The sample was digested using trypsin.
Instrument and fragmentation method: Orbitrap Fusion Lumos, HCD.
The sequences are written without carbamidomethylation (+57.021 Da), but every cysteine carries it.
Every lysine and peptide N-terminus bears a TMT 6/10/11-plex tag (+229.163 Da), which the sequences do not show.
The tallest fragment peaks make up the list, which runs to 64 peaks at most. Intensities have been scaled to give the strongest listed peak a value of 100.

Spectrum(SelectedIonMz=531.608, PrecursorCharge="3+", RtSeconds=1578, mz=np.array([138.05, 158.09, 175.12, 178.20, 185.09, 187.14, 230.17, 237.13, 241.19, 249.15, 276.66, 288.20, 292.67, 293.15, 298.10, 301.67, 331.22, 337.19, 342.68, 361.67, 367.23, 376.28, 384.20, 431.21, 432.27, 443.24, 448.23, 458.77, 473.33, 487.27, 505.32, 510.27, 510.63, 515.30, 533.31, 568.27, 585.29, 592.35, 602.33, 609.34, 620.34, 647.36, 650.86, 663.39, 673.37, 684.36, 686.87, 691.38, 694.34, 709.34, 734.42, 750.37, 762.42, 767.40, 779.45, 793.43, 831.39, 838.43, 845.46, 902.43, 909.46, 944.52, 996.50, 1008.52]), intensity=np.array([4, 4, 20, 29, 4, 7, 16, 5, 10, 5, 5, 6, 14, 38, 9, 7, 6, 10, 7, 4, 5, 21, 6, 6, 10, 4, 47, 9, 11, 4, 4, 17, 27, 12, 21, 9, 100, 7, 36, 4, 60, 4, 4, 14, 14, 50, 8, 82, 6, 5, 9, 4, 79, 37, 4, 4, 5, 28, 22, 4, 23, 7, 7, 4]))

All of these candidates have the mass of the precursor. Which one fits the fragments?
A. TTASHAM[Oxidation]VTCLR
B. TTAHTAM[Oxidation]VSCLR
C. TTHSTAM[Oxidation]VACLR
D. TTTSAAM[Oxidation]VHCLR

Answer: D
b and y ions matched: 5 for A, 5 for B, 5 for C and 17 for D.

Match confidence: 0.99
Interpreted peaks: 158.09: y1-NH3, 175.12: y1, 230.17: intact tag, 237.13: int VH, 288.20: y2, 293.15: y4(2+), 298.10: int HC, 331.22: b1, 342.68: y5(2+), 431.21: y3-NH3, 432.27: b2, 448.23: y3, 505.32: a3, 510.27: p-CH4SO(3+), 515.30: b3-H2O, 533.31: b3, 568.27: y4-NH3, 585.29: y4, 592.35: a4, 602.33: b4-H2O, 620.34: b4, 663.39: a5, 673.37: b5-H2O, 684.36: y5, 691.38: b5, 734.42: a6, 762.42: b6, 767.40: y6-CH4SO, 831.39: y6, 838.43: y7-CH4SO, 845.46: b7-CH4SO, 902.43: y7, 909.46: b7, 944.52: b8-CH4SO, 996.50: y9-CH4SO, 1008.52: b8